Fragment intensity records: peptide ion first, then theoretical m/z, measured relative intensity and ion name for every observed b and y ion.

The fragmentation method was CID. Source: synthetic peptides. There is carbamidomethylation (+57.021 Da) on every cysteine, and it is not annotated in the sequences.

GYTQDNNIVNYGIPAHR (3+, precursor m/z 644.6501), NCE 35
221.092 | 6.4% b2
240.638 | 16.4% y4 2+
297.180 | 1.5% y5 2+
312.178 | 2.4% y2
322.140 | 12.2% b3
325.690 | 3.2% y6 2+
383.215 | 2.9% y3
407.222 | 7.1% y7 2+
450.198 | 2.6% b4
464.243 | 10.8% y8 2+
480.268 | 100.0% y4
513.778 | 12.4% y9 2+
570.320 | 6.5% y10 2+
593.352 | 7.3% y5
627.341 | 20.5% y11 2+
650.373 | 21.5% y6
679.268 | 1.4% b6
684.363 | 31.5% y12 2+
741.876 | 89.4% y13 2+
793.311 | 0.6% b7
805.905 | 71.2% y14 2+
813.437 | 8.7% y7
856.429 | 94.6% y15 2+
879.416 | 1.3% b16 2+
906.395 | 1.9% b8
927.480 | 19.1% y8
1005.464 | 1.6% b9
1026.548 | 3.2% y9
1119.506 | 2.1% b10
1139.632 | 0.1% y10
1253.675 | 0.1% y11
1282.570 | 0.3% b11
1339.591 | 2.7% b12
1452.675 | 1.2% b13
1482.745 | 0.1% y13

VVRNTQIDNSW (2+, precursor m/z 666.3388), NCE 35
199.144 | 1.8% b2
205.097 | 8.4% y1
285.672 | 0.1% b5 2+
292.129 | 20.3% y2
355.245 | 10.0% b3
406.172 | 7.8% y3
406.243 | 7.8% b7 2+
463.756 | 2.3% b8 2+
469.288 | 4.3% b4
521.199 | 35.2% y4
564.294 | 82.7% b10 2+
567.270 | 2.2% y9 2+
570.336 | 10.0% b5
634.283 | 35.9% y5
698.394 | 47.5% b6
762.342 | 4.9% y6
811.478 | 100.0% b7
863.389 | 2.7% y7
926.505 | 29.4% b8
977.432 | 6.3% y8
1040.548 | 29.6% b9
1127.580 | 33.8% b10
1133.533 | 6.6% y9

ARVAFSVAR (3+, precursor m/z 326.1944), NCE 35
123.582 | 0.1% y2 2+
164.111 | 0.4% b3 2+
173.116 | 17.9% y3 2+
175.119 | 8.5% y1
199.629 | 4.6% b4 2+
216.632 | 42.4% y4 2+
228.146 | 8.1% b2
246.156 | 100.0% y2
273.163 | 45.5% b5 2+
290.166 | 16.1% y5 2+
316.679 | 34.5% b6 2+
325.685 | 0.7% y6 2+
327.214 | 7.0% b3
345.224 | 44.9% y3
366.214 | 38.9% b7 2+
375.219 | 3.8% y7 2+
398.251 | 30.4% b4
401.732 | 4.5% b8 2+
432.257 | 61.1% y4
453.269 | 0.8% y8 2+
545.319 | 26.4% b5
579.325 | 3.3% y5
632.352 | 7.7% b6
731.420 | 0.1% b7

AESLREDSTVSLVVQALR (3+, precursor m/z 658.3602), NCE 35
201.087 | 2.0% b2
244.153 | 0.8% y4 2+
288.119 | 40.9% b3
288.203 | 40.9% y2
343.221 | 3.7% y6 2+
343.677 | 3.7% b6 2+
359.240 | 24.9% y3
399.763 | 5.9% y7 2+
401.190 | 1.6% b7 2+
401.203 | 1.6% b4
443.279 | 7.0% y8 2+
487.299 | 50.2% y4
492.814 | 3.4% y9 2+
495.230 | 3.7% b9 2+
543.338 | 1.9% y10 2+
544.765 | 14.5% b10 2+
557.304 | 3.8% b5
586.367 | 92.5% y5
588.281 | 20.4% b11 2+
644.367 | 5.7% y12 2+
644.823 | 39.2% b12 2+
685.436 | 100.0% y6
686.347 | 27.2% b6
694.357 | 71.8% b13 2+
743.891 | 37.0% b14 2+
786.939 | 6.3% y14 2+
798.520 | 15.4% y7
801.374 | 6.3% b7
807.920 | 31.0% b15 2+
843.439 | 88.4% b16 2+
843.481 | 88.4% y15 2+
885.552 | 35.4% y8
888.406 | 4.7% b8
899.981 | 38.6% b17 2+
951.518 | 0.5% y17 2+
984.620 | 1.5% y9
989.453 | 4.8% b9
1088.522 | 9.7% b10
1172.700 | 1.7% y11
1175.554 | 3.6% b11
1287.727 | 0.4% y12
1288.638 | 3.3% b12
1387.706 | 1.2% b13
1416.769 | 0.2% y13
1486.775 | 0.3% b14